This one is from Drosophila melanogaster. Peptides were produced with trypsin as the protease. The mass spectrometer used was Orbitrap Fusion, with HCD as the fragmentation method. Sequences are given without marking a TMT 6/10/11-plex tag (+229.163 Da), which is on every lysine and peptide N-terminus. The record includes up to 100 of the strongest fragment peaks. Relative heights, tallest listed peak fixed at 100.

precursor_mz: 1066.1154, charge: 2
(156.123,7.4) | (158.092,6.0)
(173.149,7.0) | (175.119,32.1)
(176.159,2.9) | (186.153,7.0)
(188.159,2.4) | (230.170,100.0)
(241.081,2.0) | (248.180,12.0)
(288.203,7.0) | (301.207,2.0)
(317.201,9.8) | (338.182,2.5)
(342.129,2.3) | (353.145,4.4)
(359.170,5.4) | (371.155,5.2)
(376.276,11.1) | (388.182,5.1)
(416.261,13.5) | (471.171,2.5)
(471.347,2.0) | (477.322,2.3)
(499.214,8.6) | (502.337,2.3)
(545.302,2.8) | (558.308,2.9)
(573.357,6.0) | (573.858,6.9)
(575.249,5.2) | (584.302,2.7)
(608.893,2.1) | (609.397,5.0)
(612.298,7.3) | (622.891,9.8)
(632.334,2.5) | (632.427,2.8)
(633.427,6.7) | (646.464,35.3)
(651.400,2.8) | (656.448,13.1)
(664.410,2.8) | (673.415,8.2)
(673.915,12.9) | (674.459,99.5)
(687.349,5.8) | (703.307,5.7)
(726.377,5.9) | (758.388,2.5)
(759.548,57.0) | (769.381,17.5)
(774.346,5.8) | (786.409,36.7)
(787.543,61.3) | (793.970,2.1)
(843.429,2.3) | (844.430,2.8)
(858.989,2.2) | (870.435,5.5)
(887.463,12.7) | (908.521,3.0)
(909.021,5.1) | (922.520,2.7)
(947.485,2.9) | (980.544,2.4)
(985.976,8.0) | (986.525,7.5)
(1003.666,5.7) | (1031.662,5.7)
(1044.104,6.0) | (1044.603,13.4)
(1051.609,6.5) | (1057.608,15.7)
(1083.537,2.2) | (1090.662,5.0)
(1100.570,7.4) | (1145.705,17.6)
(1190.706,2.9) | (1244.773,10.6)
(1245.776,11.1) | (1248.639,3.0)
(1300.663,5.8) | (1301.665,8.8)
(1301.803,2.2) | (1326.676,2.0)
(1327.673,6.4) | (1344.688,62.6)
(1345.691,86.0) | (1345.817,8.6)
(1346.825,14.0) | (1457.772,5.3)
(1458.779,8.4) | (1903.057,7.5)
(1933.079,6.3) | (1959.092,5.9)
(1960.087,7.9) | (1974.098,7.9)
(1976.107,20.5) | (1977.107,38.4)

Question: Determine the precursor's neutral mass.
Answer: 2130.216 Da, from (m/z − 1.00728) × 2.

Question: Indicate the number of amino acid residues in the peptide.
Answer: A total of 15 residues.

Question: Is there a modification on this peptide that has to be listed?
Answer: No.

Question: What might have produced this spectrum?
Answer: SKIPFNVTPGSEQIR
Match probability: 99%

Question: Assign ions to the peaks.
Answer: {"158.092": "y(1)-NH3", "175.119": "y(1)", "230.170": "tag ion", "288.203": "y(2)", "317.201": "b(1)", "359.170": "int. PFN", "371.155": "int. PGSE", "416.261": "y(3)", "471.347": "int. KI", "499.214": "int. PGSEQ", "545.302": "y(4)", "612.298": "int. PGSEQI", "622.891": "b(7)^2", "632.334": "y(5)", "646.464": "a(2)", "656.448": "b(2)-H2O", "664.410": "b(8)-H2O^2", "673.415": "b(8)^2", "673.915": "b(8)^2 13C", "674.459": "b(2)", "759.548": "a(3)", "769.381": "y(7)-NH3", "786.409": "y(7)", "787.543": "b(3)", "793.970": "b(11)^2", "870.435": "y(8)-NH3", "887.463": "y(8)", "922.520": "b(13)^2", "986.525": "y(9)", "1003.666": "a(5)", "1031.662": "b(5)", "1057.608": "prec-NH3^2", "1083.537": "y(10)-NH3", "1100.570": "y(10)", "1145.705": "b(6)", "1244.773": "b(7)", "1245.776": "b(7) 13C", "1326.676": "y(12)-H2O", "1327.673": "y(12)-NH3", "1344.688": "y(12)", "1345.691": "y(12) 13C", "1345.817": "b(8)", "1346.825": "b(8) 13C", "1457.772": "y(13)", "1458.779": "y(13) 13C"}

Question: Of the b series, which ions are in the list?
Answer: b1, b2, b3, b5, b6, b7, b8, b11 and b13.

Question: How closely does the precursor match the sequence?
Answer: Error -1.9 ppm vs. calculated m/z 1066.1174.

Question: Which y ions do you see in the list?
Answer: y1, y2, y3, y4, y5, y7, y8, y9, y10, y12 and y13.

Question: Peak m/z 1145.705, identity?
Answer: The peak at m/z 1145.705 is assigned to b(6), which represents the first 6 residues (SKIPFN), charge 1+.